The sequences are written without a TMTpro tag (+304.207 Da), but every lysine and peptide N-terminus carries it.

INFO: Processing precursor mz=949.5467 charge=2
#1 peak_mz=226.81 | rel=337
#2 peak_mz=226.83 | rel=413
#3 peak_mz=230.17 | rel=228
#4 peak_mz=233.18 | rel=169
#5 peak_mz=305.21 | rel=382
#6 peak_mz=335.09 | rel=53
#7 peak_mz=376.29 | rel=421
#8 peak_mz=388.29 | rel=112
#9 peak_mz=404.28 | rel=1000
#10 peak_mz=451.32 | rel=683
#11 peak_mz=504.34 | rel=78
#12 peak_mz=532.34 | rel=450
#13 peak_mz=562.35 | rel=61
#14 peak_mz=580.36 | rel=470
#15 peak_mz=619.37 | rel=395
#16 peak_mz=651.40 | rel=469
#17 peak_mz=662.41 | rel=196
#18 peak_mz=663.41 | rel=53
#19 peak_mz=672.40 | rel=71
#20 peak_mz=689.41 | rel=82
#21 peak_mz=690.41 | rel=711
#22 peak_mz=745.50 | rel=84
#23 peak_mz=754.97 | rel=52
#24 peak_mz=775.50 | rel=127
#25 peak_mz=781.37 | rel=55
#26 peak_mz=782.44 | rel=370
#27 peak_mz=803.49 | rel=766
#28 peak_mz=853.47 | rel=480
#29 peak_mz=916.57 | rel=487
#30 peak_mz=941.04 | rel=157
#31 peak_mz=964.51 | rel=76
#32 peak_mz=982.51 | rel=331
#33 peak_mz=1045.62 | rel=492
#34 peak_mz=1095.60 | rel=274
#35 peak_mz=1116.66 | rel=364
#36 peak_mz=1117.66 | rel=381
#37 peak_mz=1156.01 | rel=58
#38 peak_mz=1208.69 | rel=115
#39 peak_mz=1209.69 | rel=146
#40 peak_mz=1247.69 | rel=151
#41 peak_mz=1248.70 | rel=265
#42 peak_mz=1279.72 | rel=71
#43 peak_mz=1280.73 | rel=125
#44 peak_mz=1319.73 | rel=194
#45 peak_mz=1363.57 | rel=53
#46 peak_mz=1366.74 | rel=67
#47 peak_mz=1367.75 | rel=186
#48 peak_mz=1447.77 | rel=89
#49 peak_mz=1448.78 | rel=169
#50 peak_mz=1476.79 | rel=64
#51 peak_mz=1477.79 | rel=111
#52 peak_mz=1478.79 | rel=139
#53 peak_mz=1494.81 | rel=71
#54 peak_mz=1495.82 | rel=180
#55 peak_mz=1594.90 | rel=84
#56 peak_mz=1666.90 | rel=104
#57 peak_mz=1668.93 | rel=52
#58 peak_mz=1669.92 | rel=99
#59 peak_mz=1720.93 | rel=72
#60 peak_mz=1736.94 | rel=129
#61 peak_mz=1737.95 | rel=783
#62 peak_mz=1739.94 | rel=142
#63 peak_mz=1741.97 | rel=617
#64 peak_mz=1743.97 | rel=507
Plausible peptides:
#1 VQSALLEAMAEK | firm, 99%
PTMs: only the fixed ones
Mass error: -2.7 ppm
Intensity explained: 66%
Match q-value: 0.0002
Protein: Putative Mg chelatase (Bd2797, Q6MJI0)
Protein positions: 147-158
Protein's organism: Bdellovibrio bacteriovorus
Observed mass: 1897.079 Da
Ion assignments: 305.21: whole tag; 376.29: a1; 404.28: b1; 451.32: y1; 504.34: a2; 532.34: b2; 562.35: y2-H2O; 580.36: y2; 619.37: b3; 651.40: y3; 662.41: a4; 672.40: b4-H2O; 690.41: b4; 775.50: a5; 782.44: y4; 803.49: b5; 853.47: y5; 916.57: b6; 941.04: parent-NH3++; 964.51: y6-H2O; 982.51: y6; 1045.62: b7; 1095.60: y7; 1116.66: b8; 1117.66: b8 iso1; 1208.69: y8; 1209.69: y8 iso1; 1247.69: b9; 1279.72: y9; 1366.74: y10; 1447.77: b11; 1476.79: y11-H2O; 1477.79: y11-NH3; 1478.79: y11-NH3 iso1; 1494.81: y11

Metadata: Organism of origin: Bdellovibrio bacteriovorus HD100. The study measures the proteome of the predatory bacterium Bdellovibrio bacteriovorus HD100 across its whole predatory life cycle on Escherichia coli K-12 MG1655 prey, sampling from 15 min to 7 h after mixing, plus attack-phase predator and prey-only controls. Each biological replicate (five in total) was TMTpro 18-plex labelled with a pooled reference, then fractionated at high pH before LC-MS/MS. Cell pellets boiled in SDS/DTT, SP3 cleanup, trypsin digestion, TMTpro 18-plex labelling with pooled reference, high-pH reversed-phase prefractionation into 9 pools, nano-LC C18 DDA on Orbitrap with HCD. Sample conditions: strain: HD100 and K-12 MG1655; material: cell pellet; genotype: wild type; medium: Ca/HEPES buffer. Protease used: trypsin. Instrument | Orbitrap Fusion Lumos.